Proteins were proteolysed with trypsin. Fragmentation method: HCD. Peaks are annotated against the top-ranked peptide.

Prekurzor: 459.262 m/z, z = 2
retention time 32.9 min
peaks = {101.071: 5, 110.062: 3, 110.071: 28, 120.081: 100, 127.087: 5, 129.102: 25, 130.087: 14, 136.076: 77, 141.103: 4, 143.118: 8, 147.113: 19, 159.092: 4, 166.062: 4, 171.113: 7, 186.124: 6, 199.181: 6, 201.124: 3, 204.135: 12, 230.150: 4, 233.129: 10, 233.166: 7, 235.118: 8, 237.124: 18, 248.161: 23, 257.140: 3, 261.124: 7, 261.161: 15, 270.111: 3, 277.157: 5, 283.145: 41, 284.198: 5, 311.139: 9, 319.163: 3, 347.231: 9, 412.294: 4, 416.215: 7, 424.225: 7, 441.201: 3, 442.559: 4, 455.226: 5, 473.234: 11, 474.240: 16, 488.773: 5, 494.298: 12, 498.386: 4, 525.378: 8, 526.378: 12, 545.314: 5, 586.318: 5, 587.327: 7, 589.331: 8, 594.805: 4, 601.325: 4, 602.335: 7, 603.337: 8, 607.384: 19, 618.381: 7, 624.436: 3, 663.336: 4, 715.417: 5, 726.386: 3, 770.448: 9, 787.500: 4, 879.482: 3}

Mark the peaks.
[(120.081, "immonium F"), (136.076, "immonium Y"), (283.145, "a2"), (129.102, "y1-18"), (248.161, "y2"), (607.384, "y5"), (147.113, "y1"), (261.161, "internal-IF"), (130.087, "y1-17"), (494.298, "y4"), (770.448, "y6"), (311.139, "b2"), (347.231, "y3"), (233.166, "internal-IF-28"), (424.225, "b3"), (277.157, "internal-YI"), (230.150, "y2-18"), (201.124, "internal-VT")]

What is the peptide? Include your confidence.
FYIFVTK
Confidence in the match: 99%
Could also be: none

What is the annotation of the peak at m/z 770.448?
The ion y6 accounts for m/z 770.448: the last 6 residues (YIFVTK), charge 1+.